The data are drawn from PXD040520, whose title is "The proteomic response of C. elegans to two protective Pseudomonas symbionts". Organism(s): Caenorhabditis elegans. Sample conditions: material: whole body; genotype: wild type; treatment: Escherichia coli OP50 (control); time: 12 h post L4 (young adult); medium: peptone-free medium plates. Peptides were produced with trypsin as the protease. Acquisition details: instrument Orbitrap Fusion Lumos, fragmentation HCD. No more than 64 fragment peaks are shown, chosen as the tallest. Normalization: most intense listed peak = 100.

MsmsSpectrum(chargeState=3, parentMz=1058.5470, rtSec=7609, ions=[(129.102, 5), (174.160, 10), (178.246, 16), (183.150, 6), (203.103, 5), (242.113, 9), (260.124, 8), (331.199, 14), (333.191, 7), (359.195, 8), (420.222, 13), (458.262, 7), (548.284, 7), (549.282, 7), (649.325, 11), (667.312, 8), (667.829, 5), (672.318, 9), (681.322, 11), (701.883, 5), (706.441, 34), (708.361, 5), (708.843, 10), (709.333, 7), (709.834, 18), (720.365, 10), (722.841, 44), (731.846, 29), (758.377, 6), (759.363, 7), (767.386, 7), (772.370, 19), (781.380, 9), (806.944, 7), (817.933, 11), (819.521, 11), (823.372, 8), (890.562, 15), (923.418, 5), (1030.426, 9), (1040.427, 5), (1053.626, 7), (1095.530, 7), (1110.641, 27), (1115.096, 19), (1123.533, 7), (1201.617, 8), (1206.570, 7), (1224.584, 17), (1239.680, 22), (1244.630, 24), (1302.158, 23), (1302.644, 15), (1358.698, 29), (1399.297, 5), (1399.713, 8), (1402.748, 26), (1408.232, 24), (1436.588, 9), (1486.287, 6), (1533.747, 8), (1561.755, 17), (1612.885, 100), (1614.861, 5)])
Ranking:
- TTGVVLDSGDGVTHTVPIYEGYALPHAILR with a sodium ion in place of a proton (+21.982 Da) (unlocalised) (high, 90%)
Ion assignments:
1612.885: y14
722.841: b15-H2O^2
706.441: y6
731.846: b15^2
1358.698: y25^2
1110.641: y10
1402.748: y12
1244.630: y23^2
1408.232: y26^2
1302.158: y24^2
1239.680: y11
772.370: b16-H2O^2
1561.755: b16
1224.584: b13
890.562: y8
331.199: a4
681.322: b14^2
819.521: y7
242.113: b3-H2O
672.318: b14-H2O^2
781.380: b16^2
260.124: b3
359.195: b4
1399.713: y26-NH3^2
1053.626: y9
458.262: b5
1095.530: a12
1206.570: b13-H2O
1123.533: b12
806.944: y14^2
1486.287: y28^2
203.103: b2
701.883: y12^2